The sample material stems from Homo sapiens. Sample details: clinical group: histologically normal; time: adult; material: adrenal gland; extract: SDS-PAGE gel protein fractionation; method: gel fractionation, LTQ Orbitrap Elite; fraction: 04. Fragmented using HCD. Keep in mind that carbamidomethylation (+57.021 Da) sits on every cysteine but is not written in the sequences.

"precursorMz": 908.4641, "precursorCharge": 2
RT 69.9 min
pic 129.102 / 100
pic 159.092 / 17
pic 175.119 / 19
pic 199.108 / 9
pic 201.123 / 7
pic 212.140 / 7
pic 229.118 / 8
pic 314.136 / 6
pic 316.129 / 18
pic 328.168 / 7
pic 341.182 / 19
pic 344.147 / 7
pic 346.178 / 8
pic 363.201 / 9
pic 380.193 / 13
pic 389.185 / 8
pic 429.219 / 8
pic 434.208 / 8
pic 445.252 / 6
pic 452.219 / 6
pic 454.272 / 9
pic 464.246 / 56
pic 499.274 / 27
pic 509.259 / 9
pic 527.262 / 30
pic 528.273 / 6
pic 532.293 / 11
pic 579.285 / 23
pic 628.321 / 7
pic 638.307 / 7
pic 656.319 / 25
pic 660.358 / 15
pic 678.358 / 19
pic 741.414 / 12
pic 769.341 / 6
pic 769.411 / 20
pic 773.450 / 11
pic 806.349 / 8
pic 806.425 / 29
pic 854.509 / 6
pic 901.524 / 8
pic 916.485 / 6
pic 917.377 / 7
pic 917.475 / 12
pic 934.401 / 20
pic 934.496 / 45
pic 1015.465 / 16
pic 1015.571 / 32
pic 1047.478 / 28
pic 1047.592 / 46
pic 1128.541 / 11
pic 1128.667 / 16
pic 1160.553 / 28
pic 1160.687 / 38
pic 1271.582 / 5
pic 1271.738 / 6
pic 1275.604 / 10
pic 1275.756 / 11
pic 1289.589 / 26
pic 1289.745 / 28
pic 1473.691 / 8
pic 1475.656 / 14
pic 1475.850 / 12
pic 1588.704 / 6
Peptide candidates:
#1 (-17.03)-QTKWELLQQVDTSTR, 0.90
Formula: C79H126N22O27
Theoretical neutral mass: 1814.9163 Da
Share of listed intensity explained: 15%
Backbone bonds with an ion: 5 of 14
Source protein: Keratin, type II cytoskeletal 1 (KRT1, P04264)
Residues: 209-223
Organism: Homo sapiens
Measured neutral mass: 1814.914 Da
Residues whose order the peaks leave open: Q1-K3, E5-D11, S13-T14
Fragment ions:
m/z 159.092: W immonium
m/z 175.119: y1
m/z 341.182: b3
m/z 346.178: y3-NH3
m/z 363.201: y3
m/z 464.246: y4
m/z 527.262: b4